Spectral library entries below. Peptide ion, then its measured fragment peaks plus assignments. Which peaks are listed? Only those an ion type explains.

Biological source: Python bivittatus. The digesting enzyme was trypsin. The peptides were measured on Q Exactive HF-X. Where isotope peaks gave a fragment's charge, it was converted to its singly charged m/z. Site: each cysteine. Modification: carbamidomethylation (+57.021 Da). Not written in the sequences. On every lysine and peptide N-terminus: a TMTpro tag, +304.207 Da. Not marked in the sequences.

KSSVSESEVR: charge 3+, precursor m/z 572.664
158.092	58	y1-NH3+
175.119	312	y1+
257.161	48	y2-NH3+
274.187	480	y2+
490.262	146	y4+
549.345	52	b5++
706.337	62	y6+
979.468	155	y9+
1010.648	52	b4+
1226.723	80	b6+
1295.743	45	b7-H2O+
1313.755	83	b7+
1442.798	218	b8+
1715.978	999	parent+
Conf.: 99%

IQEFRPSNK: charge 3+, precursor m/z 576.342
120.081	566	imm. F
305.215	823	cleaved tag
390.304	541	a1+
418.299	999	b1+
451.320	615	y1+
546.358	536	b2+
652.396	278	y3+
675.401	974	b3+
749.450	938	y4+
1052.617	845	y6+
Conf.: 99%

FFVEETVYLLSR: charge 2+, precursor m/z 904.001
120.081	85	imm. F
136.076	68	imm. Y
175.119	91	y1+
305.215	82	cleaved tag
424.288	54	a1+
452.283	111	b1+
599.351	55	b2+
698.420	40	b3+
827.462	28	b4+
851.498	54	y7+
894.993	27	parent-H2O++
980.542	64	y8+
1039.542	26	b6-H2O+
1057.552	32	b6+
1109.580	60	y9+
1156.619	37	b7+
1208.647	81	y10+
1319.686	22	b8+
1355.722	139	y11+
1806.995	999	parent+
Conf.: 99%

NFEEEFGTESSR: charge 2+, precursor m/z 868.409
120.081	23	imm. F
175.119	59	y1+
305.214	52	cleaved tag
349.183	59	y3+
419.257	42	b1+
566.326	21	b2+
636.292	26	y6+
695.368	40	b3+
783.363	71	y7+
824.410	38	b4+
912.406	48	y8+
953.454	71	b5+
1041.446	58	y9+
1100.519	23	b6+
1170.488	27	y10+
1317.560	49	y11+
1735.807	999	parent+
Conf.: 99%